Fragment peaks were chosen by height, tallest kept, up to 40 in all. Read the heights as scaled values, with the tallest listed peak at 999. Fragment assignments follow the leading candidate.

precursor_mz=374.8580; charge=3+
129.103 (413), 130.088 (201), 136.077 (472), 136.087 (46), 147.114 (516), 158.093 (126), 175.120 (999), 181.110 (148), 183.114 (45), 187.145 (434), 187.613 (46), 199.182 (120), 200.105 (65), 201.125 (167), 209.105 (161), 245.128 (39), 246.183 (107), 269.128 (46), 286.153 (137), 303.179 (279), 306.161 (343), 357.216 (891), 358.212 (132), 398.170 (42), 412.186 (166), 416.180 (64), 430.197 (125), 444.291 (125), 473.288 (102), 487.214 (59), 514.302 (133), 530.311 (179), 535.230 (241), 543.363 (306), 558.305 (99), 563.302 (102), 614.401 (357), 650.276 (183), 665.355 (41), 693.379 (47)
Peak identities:
mz,ion
175.120,y1
303.179,y2
187.613,y3²⁺
473.288,y4
530.311,y5
693.379,y6
430.197,b4
650.276,b6
158.093,y1-NH3
286.153,y2-NH3
412.186,b4-H2O
136.077,Y immonium
Peptide: DDKAYGVAQR, 99%
Mods: none
Calculated monoisotopic mass: 1121.5465 Da
Error: +5.0 ppm
Explained intensity: 34%
Backbone bonds with an ion: 6 of 9
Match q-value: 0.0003
Species: Arabidopsis thaliana
Observed mass: 1121.552 Da

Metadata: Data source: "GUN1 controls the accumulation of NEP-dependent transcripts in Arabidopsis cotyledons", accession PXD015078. Sample from Arabidopsis thaliana. The sample was digested using trypsin. Run on Q Exactive.